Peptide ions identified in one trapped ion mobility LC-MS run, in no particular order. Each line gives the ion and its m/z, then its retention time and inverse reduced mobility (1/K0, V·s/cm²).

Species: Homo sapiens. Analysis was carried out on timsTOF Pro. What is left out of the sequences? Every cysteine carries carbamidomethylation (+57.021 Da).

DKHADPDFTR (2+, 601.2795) RT 15.6 min; 1/K0 = 0.873
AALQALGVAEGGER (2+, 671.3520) RT 47.0 min; 1/K0 = 0.960
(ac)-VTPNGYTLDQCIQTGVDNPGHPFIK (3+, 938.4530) RT 71.3 min; 1/K0 = 1.132
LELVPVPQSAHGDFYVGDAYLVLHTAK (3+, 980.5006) RT 84.9 min; 1/K0 = 1.159
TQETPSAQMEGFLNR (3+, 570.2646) RT 57.6 min; 1/K0 = 0.877
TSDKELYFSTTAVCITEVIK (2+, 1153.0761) RT 79.3 min; 1/K0 = 1.277
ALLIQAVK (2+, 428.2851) RT 46.9 min; 1/K0 = 0.783
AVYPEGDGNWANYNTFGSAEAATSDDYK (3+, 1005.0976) RT 69.8 min; 1/K0 = 1.025
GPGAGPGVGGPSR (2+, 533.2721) RT 20.6 min; 1/K0 = 0.820
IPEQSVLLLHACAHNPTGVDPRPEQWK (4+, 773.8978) RT 59.4 min; 1/K0 = 1.016
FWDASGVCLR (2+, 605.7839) RT 58.7 min; 1/K0 = 0.907
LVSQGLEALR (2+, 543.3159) RT 46.6 min; 1/K0 = 0.880
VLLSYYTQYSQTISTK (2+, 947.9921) RT 67.0 min; 1/K0 = 1.163
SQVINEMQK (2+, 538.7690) RT 25.8 min; 1/K0 = 0.847
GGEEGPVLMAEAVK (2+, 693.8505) RT 54.3 min; 1/K0 = 0.968
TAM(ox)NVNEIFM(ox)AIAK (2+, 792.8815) RT 84.7 min; 1/K0 = 1.028
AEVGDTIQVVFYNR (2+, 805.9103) RT 69.1 min; 1/K0 = 1.055
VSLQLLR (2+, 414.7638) RT 52.4 min; 1/K0 = 0.787
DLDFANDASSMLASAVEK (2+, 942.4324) RT 90.4 min; 1/K0 = 1.146
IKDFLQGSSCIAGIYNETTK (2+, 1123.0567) RT 66.5 min; 1/K0 = 1.257
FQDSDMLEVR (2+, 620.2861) RT 50.5 min; 1/K0 = 0.926
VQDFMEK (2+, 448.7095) RT 29.2 min; 1/K0 = 0.816
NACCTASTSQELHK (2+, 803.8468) RT 17.6 min; 1/K0 = 1.086
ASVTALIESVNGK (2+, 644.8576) RT 62.6 min; 1/K0 = 0.967
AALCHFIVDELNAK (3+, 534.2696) RT 64.0 min; 1/K0 = 0.794
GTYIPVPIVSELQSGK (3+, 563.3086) RT 82.8 min; 1/K0 = 0.894
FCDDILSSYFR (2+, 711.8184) RT 80.1 min; 1/K0 = 0.997
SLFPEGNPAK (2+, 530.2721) RT 41.6 min; 1/K0 = 0.842
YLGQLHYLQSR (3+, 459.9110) RT 43.8 min; 1/K0 = 0.768
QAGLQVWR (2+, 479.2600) RT 42.6 min; 1/K0 = 0.822
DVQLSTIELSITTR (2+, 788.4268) RT 77.8 min; 1/K0 = 1.050
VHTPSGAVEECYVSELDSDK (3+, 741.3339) RT 51.6 min; 1/K0 = 0.911
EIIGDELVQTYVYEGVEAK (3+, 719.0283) RT 85.2 min; 1/K0 = 0.954
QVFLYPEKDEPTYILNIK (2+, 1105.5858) RT 76.6 min; 1/K0 = 1.274
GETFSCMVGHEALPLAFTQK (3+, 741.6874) RT 73.9 min; 1/K0 = 1.003
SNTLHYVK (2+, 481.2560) RT 15.2 min; 1/K0 = 0.836
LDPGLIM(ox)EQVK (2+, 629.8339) RT 51.7 min; 1/K0 = 0.960
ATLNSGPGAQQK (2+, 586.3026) RT 15.7 min; 1/K0 = 0.890
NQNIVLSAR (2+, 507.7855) RT 31.9 min; 1/K0 = 0.864
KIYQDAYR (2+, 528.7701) RT 19.3 min; 1/K0 = 0.859
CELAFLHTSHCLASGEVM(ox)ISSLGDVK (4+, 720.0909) RT 71.2 min; 1/K0 = 0.973
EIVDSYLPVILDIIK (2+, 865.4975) RT 109.0 min; 1/K0 = 1.090
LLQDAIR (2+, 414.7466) RT 36.0 min; 1/K0 = 0.779
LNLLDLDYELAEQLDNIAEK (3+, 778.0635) RT 111.0 min; 1/K0 = 1.024
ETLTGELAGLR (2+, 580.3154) RT 58.5 min; 1/K0 = 0.904
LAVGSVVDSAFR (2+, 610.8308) RT 63.2 min; 1/K0 = 0.920
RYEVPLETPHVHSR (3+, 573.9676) RT 32.5 min; 1/K0 = 0.893
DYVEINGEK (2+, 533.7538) RT 34.8 min; 1/K0 = 0.849
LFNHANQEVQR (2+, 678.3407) RT 22.9 min; 1/K0 = 0.976
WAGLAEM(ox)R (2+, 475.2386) RT 26.5 min; 1/K0 = 0.820
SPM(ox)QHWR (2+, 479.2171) RT 3.2 min; 1/K0 = 0.806
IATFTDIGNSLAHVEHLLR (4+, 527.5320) RT 86.6 min; 1/K0 = 0.841
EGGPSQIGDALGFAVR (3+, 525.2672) RT 70.9 min; 1/K0 = 0.803
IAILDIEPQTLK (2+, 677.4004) RT 74.9 min; 1/K0 = 0.977
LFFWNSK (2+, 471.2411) RT 66.0 min; 1/K0 = 0.817
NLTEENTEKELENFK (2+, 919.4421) RT 49.7 min; 1/K0 = 1.163
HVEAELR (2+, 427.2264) RT 12.6 min; 1/K0 = 0.815
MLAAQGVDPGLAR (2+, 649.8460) RT 48.0 min; 1/K0 = 0.956
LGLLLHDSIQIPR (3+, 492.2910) RT 68.7 min; 1/K0 = 0.820
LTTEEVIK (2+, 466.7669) RT 33.9 min; 1/K0 = 0.808
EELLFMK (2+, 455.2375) RT 58.1 min; 1/K0 = 0.808
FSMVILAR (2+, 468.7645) RT 63.0 min; 1/K0 = 0.829
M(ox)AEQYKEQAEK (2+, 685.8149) RT 4.7 min; 1/K0 = 0.966
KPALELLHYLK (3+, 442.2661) RT 54.4 min; 1/K0 = 0.782
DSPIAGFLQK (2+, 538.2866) RT 63.2 min; 1/K0 = 0.862
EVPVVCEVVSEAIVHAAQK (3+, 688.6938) RT 82.6 min; 1/K0 = 0.949
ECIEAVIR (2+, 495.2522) RT 42.0 min; 1/K0 = 0.840
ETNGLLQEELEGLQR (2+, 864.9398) RT 71.7 min; 1/K0 = 1.090
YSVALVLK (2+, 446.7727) RT 54.6 min; 1/K0 = 0.799